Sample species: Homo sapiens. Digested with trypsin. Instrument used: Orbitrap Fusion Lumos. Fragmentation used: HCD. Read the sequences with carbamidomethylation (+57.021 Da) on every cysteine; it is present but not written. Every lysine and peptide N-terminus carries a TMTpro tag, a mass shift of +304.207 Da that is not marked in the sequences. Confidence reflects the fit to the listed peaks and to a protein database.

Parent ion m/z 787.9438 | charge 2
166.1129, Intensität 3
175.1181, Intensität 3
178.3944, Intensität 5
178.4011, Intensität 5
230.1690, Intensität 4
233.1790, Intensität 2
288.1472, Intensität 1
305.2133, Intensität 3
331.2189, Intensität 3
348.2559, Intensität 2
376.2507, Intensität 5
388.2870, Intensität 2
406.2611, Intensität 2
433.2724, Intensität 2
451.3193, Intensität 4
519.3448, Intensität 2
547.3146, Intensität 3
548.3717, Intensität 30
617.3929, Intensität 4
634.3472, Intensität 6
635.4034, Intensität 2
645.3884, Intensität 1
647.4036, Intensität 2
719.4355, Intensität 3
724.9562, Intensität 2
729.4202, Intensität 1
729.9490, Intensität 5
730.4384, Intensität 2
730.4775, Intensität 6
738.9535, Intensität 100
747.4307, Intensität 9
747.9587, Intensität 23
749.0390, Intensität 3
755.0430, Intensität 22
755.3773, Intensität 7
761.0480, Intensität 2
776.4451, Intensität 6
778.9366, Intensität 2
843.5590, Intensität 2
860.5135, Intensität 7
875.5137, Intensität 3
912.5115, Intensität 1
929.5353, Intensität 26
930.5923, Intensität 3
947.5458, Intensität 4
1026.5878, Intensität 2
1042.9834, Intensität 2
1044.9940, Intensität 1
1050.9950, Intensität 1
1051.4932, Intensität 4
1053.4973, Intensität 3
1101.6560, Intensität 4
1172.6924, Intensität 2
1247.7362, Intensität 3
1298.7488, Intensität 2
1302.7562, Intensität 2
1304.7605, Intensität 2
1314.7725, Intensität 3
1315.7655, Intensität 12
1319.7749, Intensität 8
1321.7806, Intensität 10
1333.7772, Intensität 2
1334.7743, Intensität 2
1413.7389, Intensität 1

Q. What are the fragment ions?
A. y1 +K at 451.3193; y2 +P at 548.3717; b1 +A at 376.2507; b2 +G at 433.2724; b3 +N at 547.3146; b4 +S at 634.3472; b5 +L at 747.4307; b6 +L at 860.5135; y3-H3PO4 at 617.3929; y4-H3PO4 at 730.4775; y5-H3PO4 at 843.5590; y6-H3PO4 at 930.5923; y8-H3PO4 at 1101.6560; b5-H2O at 729.4202; b7-H3PO4 at 929.5353; b8-H3PO4 at 1026.5878; a1 at 348.2559; a5 at 719.4355; p-H3PO4++ at 738.9535; p-H2O++ at 778.9366; intact tag at 305.2133

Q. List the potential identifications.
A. AGNSLLS(+79.97)PK
Est. probability: 99%